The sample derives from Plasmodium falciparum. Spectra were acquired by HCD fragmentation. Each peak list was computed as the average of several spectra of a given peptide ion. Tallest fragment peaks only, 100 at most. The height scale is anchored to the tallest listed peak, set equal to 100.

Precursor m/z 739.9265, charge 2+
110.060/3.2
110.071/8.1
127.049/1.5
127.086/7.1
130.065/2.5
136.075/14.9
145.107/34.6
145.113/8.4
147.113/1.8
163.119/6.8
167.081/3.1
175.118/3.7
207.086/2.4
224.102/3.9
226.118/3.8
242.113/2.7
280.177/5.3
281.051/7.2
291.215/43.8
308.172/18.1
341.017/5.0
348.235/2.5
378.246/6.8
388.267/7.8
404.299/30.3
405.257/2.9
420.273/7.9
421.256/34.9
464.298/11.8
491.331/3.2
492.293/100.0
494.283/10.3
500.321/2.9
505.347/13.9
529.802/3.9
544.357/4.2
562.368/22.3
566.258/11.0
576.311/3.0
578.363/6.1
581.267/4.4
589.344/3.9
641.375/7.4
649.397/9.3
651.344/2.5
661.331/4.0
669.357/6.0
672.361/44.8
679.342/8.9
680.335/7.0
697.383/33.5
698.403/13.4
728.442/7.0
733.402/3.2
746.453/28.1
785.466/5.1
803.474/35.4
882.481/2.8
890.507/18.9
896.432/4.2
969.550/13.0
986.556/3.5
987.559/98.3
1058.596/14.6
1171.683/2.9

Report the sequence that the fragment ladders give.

With m/z 739.9265 and charge 2+, the precursor has a neutral mass of 1477.838 Da.

y ions, from the C-terminus, starting at water plus a proton (19.018):
y1 291.215: +272.197 = K(+144.10)
y2 404.299: +113.084 = L/I
y3 505.347: +101.048 = T
y4 562.368: +57.021 = G
y5 649.397: +87.029 = S
y6 746.453: +97.056 = P
y7 803.474: +57.021 = G
y8 890.507: +87.033 = S
y9 987.559: +97.052 = P
y10 1058.596: +71.037 = A
y11 1171.683: +113.087 = L/I
Last y ion to whole peptide (MH+): 307.16 = Y with the terminal +144.10

Reading the b ions from the N-terminus, with a proton (1.007) as the start:
b1 308.172: +307.165 = Y with the terminal +144.10
b2 421.256: +113.084 = L/I
b3 492.293: +71.037 = A
b4 589.344: +97.051 = P
b6 733.402: +144.058 = tentatively G + S, order unknown

The spectrum matches [iTRAQ4plex]-YLAPSGPSGTLK[iTRAQ4plex], whose calculated mass is 1477.838 Da. These steps cannot tell L from I.

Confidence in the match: 0.99
Identified fragments: imm(Y) (136.075); tag ion (145.107); internal PSG-H2O (224.102); internal PSG (242.113); a1+ (280.177); y1+ (291.215); b1+ (308.172); y2+ (404.299); b2+ (421.256); a3+ (464.298); b3+ (492.293); y9++ (494.283); y3+ (505.347); y10++ (529.802); y4-H2O+ (544.357); y4+ (562.368); b4+ (589.344); y5+ (649.397); y6-H2O+ (728.442); b6+ (733.402); y6+ (746.453); y7-H2O+ (785.466); y7+ (803.474); y8+ (890.507); y9-H2O+ (969.550); y9+ (987.559); y10+ (1058.596); y11+ (1171.683)